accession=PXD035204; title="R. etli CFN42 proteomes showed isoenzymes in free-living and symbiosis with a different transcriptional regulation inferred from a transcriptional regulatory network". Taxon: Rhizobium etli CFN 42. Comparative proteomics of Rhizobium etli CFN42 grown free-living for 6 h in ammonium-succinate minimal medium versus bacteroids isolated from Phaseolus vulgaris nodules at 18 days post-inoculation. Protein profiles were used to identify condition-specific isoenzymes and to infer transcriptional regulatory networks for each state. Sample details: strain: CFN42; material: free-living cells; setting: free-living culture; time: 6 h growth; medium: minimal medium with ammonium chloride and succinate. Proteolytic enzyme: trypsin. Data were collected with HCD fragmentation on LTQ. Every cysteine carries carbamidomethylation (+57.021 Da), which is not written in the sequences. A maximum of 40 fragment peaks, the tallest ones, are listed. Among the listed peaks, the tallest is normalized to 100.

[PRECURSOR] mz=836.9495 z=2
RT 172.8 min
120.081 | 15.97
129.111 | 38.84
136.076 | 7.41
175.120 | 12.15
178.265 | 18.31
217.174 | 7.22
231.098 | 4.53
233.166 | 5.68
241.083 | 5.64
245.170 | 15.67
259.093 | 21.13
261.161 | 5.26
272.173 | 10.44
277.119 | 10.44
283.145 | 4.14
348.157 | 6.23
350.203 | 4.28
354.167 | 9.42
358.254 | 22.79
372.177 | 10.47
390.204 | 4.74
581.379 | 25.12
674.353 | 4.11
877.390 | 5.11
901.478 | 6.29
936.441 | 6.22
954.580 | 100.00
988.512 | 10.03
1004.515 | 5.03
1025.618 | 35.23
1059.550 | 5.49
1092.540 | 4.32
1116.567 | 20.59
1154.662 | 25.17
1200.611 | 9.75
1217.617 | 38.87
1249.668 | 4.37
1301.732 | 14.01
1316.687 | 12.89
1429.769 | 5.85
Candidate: EELFEAPYLPIVPR (confident, 99%)
PTMs: none; Chemical formula: C80H121N17O22; Precursor mass error: -1.6 ppm; Cleavages seen: 8 of 13; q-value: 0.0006; From protein: Protein-L-isoaspartate O-methyltransferase (pcm2, Q2K965); Location: 199-212; Organism: Rhizobium etli; Neutral mass: 1671.884 Da
Annotated peaks: {"y1": 175.120, "y2": 272.173, "y5": 581.379, "y8": 954.580, "y9": 1025.618, "y10": 1154.662, "y11": 1301.732, "b2": 259.093, "b3": 372.177, "b2-H2O": 241.083, "b3-H2O": 354.167, "a2": 231.098, "int LF-CO": 233.166, "int LF": 261.161, "int FE": 277.119, "int FEA": 348.157, "int ELF": 390.204, "immonium F": 120.081, "immonium Y": 136.076}